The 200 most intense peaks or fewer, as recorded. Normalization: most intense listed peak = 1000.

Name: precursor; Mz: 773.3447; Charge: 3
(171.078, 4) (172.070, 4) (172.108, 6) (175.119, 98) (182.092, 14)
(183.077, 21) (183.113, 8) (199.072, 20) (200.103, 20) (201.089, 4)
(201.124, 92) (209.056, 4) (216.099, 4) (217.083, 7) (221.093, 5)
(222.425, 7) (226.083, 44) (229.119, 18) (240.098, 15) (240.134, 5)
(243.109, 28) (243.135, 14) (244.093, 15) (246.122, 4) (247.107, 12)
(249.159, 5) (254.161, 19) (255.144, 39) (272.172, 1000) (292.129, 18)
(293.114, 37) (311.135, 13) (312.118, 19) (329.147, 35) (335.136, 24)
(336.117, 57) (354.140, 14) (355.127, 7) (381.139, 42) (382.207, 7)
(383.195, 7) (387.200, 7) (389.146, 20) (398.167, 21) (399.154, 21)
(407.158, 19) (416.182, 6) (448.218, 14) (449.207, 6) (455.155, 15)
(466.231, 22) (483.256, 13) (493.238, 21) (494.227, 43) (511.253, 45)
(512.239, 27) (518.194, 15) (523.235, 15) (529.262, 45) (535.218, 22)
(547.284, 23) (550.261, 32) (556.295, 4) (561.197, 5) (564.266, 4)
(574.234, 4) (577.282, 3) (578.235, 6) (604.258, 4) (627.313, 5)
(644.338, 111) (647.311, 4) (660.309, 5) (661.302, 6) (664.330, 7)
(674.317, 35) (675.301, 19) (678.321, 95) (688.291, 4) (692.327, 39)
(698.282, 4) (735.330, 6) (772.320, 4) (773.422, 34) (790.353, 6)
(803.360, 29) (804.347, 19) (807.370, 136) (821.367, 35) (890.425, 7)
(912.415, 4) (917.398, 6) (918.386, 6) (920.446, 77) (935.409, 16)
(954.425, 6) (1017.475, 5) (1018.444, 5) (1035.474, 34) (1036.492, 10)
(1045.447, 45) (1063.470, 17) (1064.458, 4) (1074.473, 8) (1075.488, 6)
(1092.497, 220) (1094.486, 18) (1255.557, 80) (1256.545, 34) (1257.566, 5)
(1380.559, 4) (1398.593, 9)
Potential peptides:
- QAESLYENQYGDLEQYDPR - 0.99
Mods: none
Molecular formula: C100H144N26O38
Mass error: -0.5 ppm
Bond coverage: 17 of 18
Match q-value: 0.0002
Protein: CipC protein (BJF96_g9364, A0AA44W9M4)
Identified fragments: y2 (272.17); y9 (1092.50); y6 (807.37); y1 (175.12); y5 (678.32); internal SL (201.12); y10 (1255.56); y7 (920.45); internal YGD (336.12); b5-H2O (511.25); b5 (529.26); internal EN-H2O (226.08); y2-NH3 (255.14); b6 (692.33); internal YE (293.11); b7 (821.37); b3 (329.15); b6-H2O (674.32); y8 (1035.47); y4 (550.26); b7-H2O (803.36); internal NQ (243.11); b5-NH3 (512.24); internal YENQ (535.22); b2-NH3 (183.08); b4-NH3 (399.15); b4-H2O (398.17); b2 (200.10); internal ES-H2O (199.07); internal YEN-H2O (389.15); y2-H2O (254.16); internal YEN (407.16); b7-NH3 (804.35); b3-NH3 (312.12); b6-NH3 (675.30); internal DL (229.12); internal QY (292.13); b9 (1063.47); b8 (935.41); internal EN (244.09); internal LE (243.14); b2-H2O (182.09); b3-H2O (311.14); b12 (1398.59); internal SL-H2O (183.11); internal ES (217.08); a6 (664.33); y3 (387.20); a2 (172.11); internal YGDL (449.21); b8-H2O (917.40); b4 (416.18); b8-NH3 (918.39); y8-NH3 (1018.44); internal YG (221.09); y5-H2O (660.31); internal AE (201.09); b12-H2O (1380.56); internal EN-CO (216.10)

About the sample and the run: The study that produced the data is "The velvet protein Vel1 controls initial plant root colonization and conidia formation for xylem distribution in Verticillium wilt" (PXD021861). Derived from Verticillium dahliae JR2. Experimental condition: strain: JR2; material: mycelium; medium: potato dextrose medium; time: 72 h growth; extract: GFP-Trap affinity pull-down. Digestion protease: trypsin. The instrument was Q Exactive HF. These are deconvoluted peaks, so an ion of higher charge, the precursor included, can appear at its 1+ m/z.